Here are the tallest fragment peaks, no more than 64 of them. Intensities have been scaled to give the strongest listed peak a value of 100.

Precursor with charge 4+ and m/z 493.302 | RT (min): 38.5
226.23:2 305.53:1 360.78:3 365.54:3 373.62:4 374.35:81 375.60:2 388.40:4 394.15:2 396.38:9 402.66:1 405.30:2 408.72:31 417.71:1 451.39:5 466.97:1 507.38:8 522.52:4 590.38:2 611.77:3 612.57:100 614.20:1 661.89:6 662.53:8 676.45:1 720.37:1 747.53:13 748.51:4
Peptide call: [TMTpro]-AASGEAK[TMTpro]PQAK[TMTpro] - 99%
Mods: a TMTpro tag on the N-terminus, a TMTpro tag on K7 and a TMTpro tag on K11 | Bond coverage: 5 of 10 | Order taken from the database: A1-E5, P8-Q9
Peak identities: 360.78 b5^2+, 374.35 y4^2+, 394.15 y5^3+, 396.38 b6^2+, 451.39 y1, 522.52 y2, 612.57 b7^2+, 747.53 y4, 748.51 y4 isotope

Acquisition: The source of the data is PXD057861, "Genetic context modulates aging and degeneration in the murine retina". The sample under study is from Mus musculus. Sample conditions: material: retina; mixed conditions: nine mouse strains at 4, 12 and 18 months, both sexes, plus pooled carrier channel. The proteins underwent trypsin digestion. Acquisition: CID on Orbitrap Eclipse. The fragment scans are low resolution (about ±0.5 m/z).